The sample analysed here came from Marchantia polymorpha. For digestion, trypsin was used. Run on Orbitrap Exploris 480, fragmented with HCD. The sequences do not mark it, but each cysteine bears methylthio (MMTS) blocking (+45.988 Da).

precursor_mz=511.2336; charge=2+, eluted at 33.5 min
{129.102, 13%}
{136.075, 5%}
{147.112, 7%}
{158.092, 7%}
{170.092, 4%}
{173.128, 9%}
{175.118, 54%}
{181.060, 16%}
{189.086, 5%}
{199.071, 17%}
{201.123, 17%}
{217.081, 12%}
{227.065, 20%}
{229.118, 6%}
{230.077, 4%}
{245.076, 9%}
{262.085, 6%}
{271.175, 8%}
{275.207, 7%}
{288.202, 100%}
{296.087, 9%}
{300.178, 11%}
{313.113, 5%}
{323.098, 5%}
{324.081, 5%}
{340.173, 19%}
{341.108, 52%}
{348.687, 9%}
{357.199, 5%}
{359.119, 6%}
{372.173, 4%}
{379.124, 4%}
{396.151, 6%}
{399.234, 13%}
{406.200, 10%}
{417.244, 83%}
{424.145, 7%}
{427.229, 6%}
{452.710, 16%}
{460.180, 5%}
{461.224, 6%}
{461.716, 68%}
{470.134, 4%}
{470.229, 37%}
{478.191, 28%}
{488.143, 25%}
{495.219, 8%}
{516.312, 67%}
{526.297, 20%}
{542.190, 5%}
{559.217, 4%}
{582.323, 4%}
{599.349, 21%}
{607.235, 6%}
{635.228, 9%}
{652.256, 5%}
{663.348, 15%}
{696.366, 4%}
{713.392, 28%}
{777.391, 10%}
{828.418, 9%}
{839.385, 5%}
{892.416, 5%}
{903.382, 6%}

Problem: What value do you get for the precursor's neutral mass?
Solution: The value is 1020.453 Da, the product of (m/z − 1.00728) and 2.

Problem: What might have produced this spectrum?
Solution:
1) EDNM[+15.9949]VEIR 0.99

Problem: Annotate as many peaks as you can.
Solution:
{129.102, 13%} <n/a>
{136.075, 5%} <n/a>
{147.112, 7%} <n/a>
{158.092, 7%} <y1-NH3>
{170.092, 4%} <n/a>
{173.128, 9%} <n/a>
{175.118, 54%} <y1>
{181.060, 16%} <n/a>
{189.086, 5%} <n/a>
{199.071, 17%} <n/a>
{201.123, 17%} <internal VE-CO>
{217.081, 12%} <a2>
{227.065, 20%} <b2-H2O>
{229.118, 6%} <internal VE>
{230.077, 4%} <internal DN>
{245.076, 9%} <b2>
{262.085, 6%} <internal NM[+15.9949]>
{271.175, 8%} <y2-NH3>
{275.207, 7%} <n/a>
{288.202, 100%} <y2>
{296.087, 9%} <n/a>
{300.178, 11%} <n/a>
{313.113, 5%} <n/a>
{323.098, 5%} <n/a>
{324.081, 5%} <n/a>
{340.173, 19%} <n/a>
{341.108, 52%} <b3-H2O>
{348.687, 9%} <n/a>
{357.199, 5%} <n/a>
{359.119, 6%} <b3>
{372.173, 4%} <n/a>
{379.124, 4%} <n/a>
{396.151, 6%} <n/a>
{399.234, 13%} <y3-H2O>
{406.200, 10%} <n/a>
{417.244, 83%} <y3>
{424.145, 7%} <n/a>
{427.229, 6%} <n/a>
{452.710, 16%} <n/a>
{460.180, 5%} <n/a>
{461.224, 6%} <n/a>
{461.716, 68%} <n/a>
{470.134, 4%} <n/a>
{470.229, 37%} <n/a>
{478.191, 28%} <n/a>
{488.143, 25%} <b4-H2O>
{495.219, 8%} <n/a>
{516.312, 67%} <y4>
{526.297, 20%} <n/a>
{542.190, 5%} <n/a>
{559.217, 4%} <n/a>
{582.323, 4%} <n/a>
{599.349, 21%} <y5-CH4SO>
{607.235, 6%} <n/a>
{635.228, 9%} <n/a>
{652.256, 5%} <n/a>
{663.348, 15%} <y5>
{696.366, 4%} <n/a>
{713.392, 28%} <y6-CH4SO>
{777.391, 10%} <y6>
{828.418, 9%} <y7-CH4SO>
{839.385, 5%} <n/a>
{892.416, 5%} <y7>
{903.382, 6%} <n/a>

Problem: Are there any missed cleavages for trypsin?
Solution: The peptide contains none.